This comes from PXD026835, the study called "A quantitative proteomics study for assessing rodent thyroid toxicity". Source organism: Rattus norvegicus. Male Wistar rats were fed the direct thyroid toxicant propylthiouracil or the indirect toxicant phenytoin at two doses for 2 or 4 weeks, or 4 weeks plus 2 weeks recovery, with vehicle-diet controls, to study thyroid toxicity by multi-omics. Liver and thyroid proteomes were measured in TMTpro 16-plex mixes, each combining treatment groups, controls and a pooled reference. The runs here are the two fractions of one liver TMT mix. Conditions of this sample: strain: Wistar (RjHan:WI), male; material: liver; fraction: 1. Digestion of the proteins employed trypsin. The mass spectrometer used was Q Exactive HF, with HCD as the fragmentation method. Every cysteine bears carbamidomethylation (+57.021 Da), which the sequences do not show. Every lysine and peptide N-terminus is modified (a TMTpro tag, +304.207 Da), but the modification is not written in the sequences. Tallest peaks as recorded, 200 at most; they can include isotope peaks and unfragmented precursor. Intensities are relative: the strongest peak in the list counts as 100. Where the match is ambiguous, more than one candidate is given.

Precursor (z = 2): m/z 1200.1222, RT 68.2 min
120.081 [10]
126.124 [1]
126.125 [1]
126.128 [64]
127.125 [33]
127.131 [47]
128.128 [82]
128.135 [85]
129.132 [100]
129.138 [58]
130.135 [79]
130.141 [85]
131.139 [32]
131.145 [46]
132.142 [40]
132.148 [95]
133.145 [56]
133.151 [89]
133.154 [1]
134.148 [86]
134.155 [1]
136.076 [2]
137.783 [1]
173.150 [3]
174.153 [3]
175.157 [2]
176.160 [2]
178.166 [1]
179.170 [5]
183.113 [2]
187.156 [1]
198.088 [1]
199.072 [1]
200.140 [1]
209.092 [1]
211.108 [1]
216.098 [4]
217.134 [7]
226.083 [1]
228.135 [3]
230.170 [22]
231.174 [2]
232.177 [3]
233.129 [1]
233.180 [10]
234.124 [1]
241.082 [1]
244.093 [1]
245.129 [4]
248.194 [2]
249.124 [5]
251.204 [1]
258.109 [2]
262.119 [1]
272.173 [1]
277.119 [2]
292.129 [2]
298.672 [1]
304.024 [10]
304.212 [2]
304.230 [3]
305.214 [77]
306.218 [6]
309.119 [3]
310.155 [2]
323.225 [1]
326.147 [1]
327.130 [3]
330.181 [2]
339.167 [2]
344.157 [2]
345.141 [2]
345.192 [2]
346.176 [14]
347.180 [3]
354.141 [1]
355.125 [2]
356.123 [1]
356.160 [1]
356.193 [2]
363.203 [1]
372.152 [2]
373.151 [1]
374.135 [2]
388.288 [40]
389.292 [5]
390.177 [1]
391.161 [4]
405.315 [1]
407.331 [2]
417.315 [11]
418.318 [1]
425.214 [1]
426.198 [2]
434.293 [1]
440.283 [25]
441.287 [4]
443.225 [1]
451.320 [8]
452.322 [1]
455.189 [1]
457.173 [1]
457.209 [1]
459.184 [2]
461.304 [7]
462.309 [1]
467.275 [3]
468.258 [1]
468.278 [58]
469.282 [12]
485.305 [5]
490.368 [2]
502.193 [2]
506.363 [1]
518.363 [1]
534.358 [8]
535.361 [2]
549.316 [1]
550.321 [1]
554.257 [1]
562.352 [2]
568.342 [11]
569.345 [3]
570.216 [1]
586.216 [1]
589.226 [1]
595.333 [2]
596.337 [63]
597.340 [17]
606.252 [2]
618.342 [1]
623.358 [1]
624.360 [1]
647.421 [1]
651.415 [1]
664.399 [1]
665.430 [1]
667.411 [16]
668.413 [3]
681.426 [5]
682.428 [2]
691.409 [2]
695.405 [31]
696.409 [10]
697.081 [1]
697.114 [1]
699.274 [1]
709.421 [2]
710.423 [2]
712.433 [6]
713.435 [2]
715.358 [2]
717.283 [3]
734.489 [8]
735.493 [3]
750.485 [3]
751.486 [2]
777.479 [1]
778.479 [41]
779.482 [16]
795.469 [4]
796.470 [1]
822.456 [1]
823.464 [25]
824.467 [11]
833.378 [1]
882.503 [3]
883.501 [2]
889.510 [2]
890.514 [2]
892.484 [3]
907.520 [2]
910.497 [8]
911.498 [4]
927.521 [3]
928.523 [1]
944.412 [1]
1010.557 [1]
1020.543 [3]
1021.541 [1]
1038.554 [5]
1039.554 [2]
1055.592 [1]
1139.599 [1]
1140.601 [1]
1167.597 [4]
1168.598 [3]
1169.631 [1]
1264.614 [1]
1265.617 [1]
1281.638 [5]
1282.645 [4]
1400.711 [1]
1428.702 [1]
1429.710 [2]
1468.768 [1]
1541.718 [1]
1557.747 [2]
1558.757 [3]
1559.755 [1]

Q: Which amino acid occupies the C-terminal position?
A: Lysine, written K.

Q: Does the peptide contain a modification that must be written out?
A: Yes, it carries oxidation on M13.

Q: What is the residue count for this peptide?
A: Residues: 14.

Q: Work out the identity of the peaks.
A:
120.081 Imm-F
126.124 reporter ion
126.125 reporter ion
126.128 reporter ion
127.125 reporter ion
127.131 reporter ion
128.128 reporter ion
128.135 reporter ion
129.132 reporter ion
129.138 reporter ion
130.135 reporter ion
130.141 reporter ion
131.139 reporter ion
131.145 reporter ion
132.142 reporter ion
132.148 reporter ion
133.145 reporter ion
133.151 reporter ion
133.154 reporter ion
134.148 reporter ion
134.155 reporter ion
136.076 Imm-Y
198.088 QS-H2O internal
200.140 QV-CO internal
216.098 QS internal
217.134 PF-CO internal
226.083 EN-H2O internal
228.135 QV internal
234.124 NF-CO internal
244.093 EN internal
245.129 PF internal
249.124 FE-CO internal
258.109 QE internal
262.119 NF internal
277.119 FE internal
305.214 cleaved tag
306.218 cleaved tag M+1
326.147 QSQ-H2O internal
327.130 SQE-H2O internal
344.157 QSQ internal
345.141 SQE internal
354.141 QEN-H2O internal
356.193 QVQ internal
372.152 QEN internal
373.151 ENF-H2O internal
391.161 ENF internal
434.293 y1-NH3
440.283 a1
441.287 a1 M+1
443.225 QVQS internal
451.320 y1
452.322 y1 M+1
459.184 SQEN internal
468.278 b1
469.282 b1 M+1
534.358 y2-CH4SO
535.361 y2-CH4SO M+1
568.342 a2
569.345 a2 M+1
596.337 b2
597.340 b2 M+1
667.411 a3
668.413 a3 M+1
681.426 y3-CH4SO
682.428 y3-CH4SO M+1
695.405 b3
696.409 b3 M+1
778.479 y4-CH4SO
779.482 y4-CH4SO M+1
795.469 a4
796.470 a4 M+1
823.464 b4
824.467 y4-H2O
882.503 a5
883.501 a5 M+1
892.484 b5-H2O
907.520 y5-CH4SO
910.497 b5
911.498 b5 M+1
1010.557 a6
1020.543 b6-H2O
1021.541 b6-H2O M+1
1038.554 b6
1039.554 b6 M+1
1139.599 a7
1140.601 a7 M+1
1167.597 b7
1168.598 b7 M+1
1264.614 b8-NH3
1265.617 b8-NH3 M+1
1281.638 b8
1282.645 b8 M+1
1400.711 a9
1428.702 b9
1429.710 b9 M+1
1557.747 b10
1558.757 y10-H2O
1559.755 y10-H2O M+1

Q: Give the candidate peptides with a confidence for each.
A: YQVQSQENFEPFM[Oxidation]K, 0.90

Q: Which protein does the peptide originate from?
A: Fatty acid-binding protein, liver (Fabp1, P02692), residues 7 to 20.

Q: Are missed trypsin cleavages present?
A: There are none.

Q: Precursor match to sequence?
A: The calculated value is m/z 1200.1135, and the resulting error is +7.3 ppm.

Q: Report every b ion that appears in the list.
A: b1, b2, b3, b4, b5, b6, b7, b8, b9 and b10.